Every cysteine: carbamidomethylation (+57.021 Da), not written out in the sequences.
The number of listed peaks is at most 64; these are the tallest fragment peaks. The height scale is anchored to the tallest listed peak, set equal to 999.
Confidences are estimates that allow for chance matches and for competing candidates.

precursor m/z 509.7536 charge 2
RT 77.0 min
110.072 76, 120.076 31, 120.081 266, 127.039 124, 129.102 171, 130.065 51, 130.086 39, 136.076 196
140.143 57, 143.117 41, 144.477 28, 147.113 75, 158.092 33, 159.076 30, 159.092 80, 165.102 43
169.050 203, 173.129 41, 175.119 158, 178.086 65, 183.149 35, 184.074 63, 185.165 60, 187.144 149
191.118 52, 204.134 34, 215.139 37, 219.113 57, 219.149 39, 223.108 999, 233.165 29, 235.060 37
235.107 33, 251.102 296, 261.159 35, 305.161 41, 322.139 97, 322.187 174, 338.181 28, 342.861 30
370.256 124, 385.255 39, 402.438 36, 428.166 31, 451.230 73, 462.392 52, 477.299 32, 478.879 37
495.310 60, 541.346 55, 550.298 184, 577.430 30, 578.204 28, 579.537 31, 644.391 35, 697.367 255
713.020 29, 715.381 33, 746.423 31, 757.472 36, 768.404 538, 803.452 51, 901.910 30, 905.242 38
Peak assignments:
- 175.12: y(1) +R
- 322.19: y(2) +F
- 451.23: y(3) +E
- 550.30: y(4) +V
- 697.37: y(5) +F
- 768.40: y(6) +A
- 251.10: b(2) +SY
- 322.14: b(3) +A
- 158.09: y(1)-NH3
- 305.16: y(2)-NH3
- 223.11: a(2)
- 191.12: int AF-CO
- 219.11: int AF
- 235.11: int YA
- 120.08: Imm-F
- 136.08: Imm-Y
Proposed peptide: SYAFVEFR
Probability: 99%
Chemical formula: C49H67N11O13
Calculated monoisotopic mass: 1017.4920 Da
Precursor mass error: +0.7 ppm
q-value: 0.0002
Protein match: Splicing factor U2AF, large subunit (RRM superfamily) (A0A0F7SQM8)
Protein positions: 314-321
Protein's organism: Phaffia rhodozyma
Precursor neutral mass: 1017.493 Da
Stretches of unproven order: S1-Y2

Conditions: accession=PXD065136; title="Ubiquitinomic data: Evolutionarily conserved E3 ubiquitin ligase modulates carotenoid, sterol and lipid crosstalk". Organism: Phaffia rhodozyma. Recorded for this sample: strain: CBS 6938; genotype: wild type; material: cells; time: 12 h culture; extract: K-ε-GG ubiquitin remnant peptide enrichment. The protein sample was treated with trypsin for digestion. Spectra were recorded on Q Exactive HF-X using HCD fragmentation.